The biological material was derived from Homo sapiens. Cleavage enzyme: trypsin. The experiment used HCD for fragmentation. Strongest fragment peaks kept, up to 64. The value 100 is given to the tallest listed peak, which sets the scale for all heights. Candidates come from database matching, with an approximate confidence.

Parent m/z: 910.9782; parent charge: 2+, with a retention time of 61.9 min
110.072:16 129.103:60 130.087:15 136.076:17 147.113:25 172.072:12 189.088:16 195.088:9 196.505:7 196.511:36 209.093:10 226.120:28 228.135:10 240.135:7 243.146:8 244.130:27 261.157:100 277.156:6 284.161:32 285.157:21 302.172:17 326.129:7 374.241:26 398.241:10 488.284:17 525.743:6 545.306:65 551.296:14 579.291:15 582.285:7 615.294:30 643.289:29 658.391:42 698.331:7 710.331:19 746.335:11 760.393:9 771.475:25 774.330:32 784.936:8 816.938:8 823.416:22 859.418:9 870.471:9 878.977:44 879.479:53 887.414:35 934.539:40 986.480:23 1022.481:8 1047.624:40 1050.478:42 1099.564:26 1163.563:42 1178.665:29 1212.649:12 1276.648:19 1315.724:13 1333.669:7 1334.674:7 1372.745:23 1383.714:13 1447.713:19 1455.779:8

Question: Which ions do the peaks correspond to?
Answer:
| m/z | ion |
|---|---|
| 147.113 | y1 +K |
| 261.157 | y2 +N |
| 374.241 | y3 +I |
| 488.284 | y4 +N |
| 545.306 | y5 +G |
| 658.391 | y6 +L |
| 771.475 | y7 +L |
| 934.539 | y8 +Y |
| 1047.624 | y9 +L |
| 1178.665 | y10 +M |
| 1315.724 | y11 +H |
| 1372.745 | y12 +G |
| 760.393 | y13++ +M[Oxidation] |
| 816.938 | y14++ +L |
| 189.088 | b2 +ST |
| 302.172 | b3 +L |
| 643.289 | b6 +M[Oxidation]GH |
| 774.330 | b7 +M |
| 887.414 | b8 +L |
| 1050.478 | b9 +Y |
| 525.743 | b9++ |
| 1163.563 | b10 +L |
| 582.285 | b10++ |
| 1276.648 | b11 +L |
| 1333.669 | b12 +G |
| 1447.713 | b13 +N |
| 129.103 | y1-H2O |
| 130.087 | y1-NH3 |
| 243.146 | y2-H2O |
| 244.130 | y2-NH3 |
| 1455.779 | y13-CH4SO |
| 784.936 | y14-CH4SO++ |
| 284.161 | b3-H2O |
| 579.291 | b6-CH4SO |
| 710.331 | b7-CH4SO |
| 823.416 | b8-CH4SO |
| 986.480 | b9-CH4SO |
| 1099.564 | b10-CH4SO |
| 1212.649 | b11-CH4SO |
| 1383.714 | b13-CH4SO |
| 615.294 | a6 |
| 746.335 | a7 |
| 859.418 | a8 |
| 1022.481 | a9 |
| 878.977 | prec-CH4SO++ |
| 172.072 | int(GN) |
| 195.088 | int(GH) |
| 228.135 | int(NI) |
| 277.156 | int(LY) |
| 285.157 | int(LGN) |
| 326.129 | int(GHM) |
| 398.241 | int(LLGN) |
| 110.072 | Imm-H |
| 136.076 | Imm-Y |
| 879.479 | prec-CH4SO++ 13C |
| 1334.674 | b12 13C |

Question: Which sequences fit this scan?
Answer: STLM[Oxidation]GHMLYLLGNINK (99%)